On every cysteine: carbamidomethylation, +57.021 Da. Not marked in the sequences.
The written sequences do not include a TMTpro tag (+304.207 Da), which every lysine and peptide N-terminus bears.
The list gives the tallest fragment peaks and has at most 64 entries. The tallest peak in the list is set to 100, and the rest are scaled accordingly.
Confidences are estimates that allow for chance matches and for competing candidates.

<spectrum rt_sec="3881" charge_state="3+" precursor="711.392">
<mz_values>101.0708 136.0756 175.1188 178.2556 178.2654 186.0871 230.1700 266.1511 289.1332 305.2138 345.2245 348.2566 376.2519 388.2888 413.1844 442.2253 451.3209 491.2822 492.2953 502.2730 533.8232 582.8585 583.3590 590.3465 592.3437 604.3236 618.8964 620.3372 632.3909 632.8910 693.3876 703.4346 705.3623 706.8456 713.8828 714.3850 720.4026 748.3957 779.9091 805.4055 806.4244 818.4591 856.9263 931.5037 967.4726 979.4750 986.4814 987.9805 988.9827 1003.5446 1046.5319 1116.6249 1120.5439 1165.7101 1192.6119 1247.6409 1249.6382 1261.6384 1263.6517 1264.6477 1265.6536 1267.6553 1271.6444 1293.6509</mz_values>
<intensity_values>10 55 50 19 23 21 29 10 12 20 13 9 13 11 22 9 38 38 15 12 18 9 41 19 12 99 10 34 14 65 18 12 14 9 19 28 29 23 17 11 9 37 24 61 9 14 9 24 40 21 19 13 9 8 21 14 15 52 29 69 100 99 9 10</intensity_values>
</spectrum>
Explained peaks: 175.1188 y1, 376.2519 b1, 491.2822 b2, 590.3465 b3, 703.4346 b4, 818.4591 b5, 1003.5446 b7, 1116.6249 b8, 1263.6517 b9, 348.2566 a1, 305.2138 cleaved tag
First choice: ADVLDNALM(ox)RPGRLDR [99%]
PTMs: oxidation on M9 | Formula: C83[13C]7H155N27[15N]2O28S | Bond coverage: 9 of 15 | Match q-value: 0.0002 | Species: Mus musculus | Neutral mass: 2131.154 Da | Order not fixed by the main ion series: N6-A7, R10-D15

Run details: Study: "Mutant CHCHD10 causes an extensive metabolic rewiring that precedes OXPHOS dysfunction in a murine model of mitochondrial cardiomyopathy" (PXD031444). Material from Mus musculus was analysed. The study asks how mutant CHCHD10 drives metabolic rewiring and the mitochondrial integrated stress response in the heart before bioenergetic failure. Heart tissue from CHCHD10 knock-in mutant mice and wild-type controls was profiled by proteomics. Peptides were produced with trypsin as the protease. Acquisition: HCD on Orbitrap Fusion Lumos.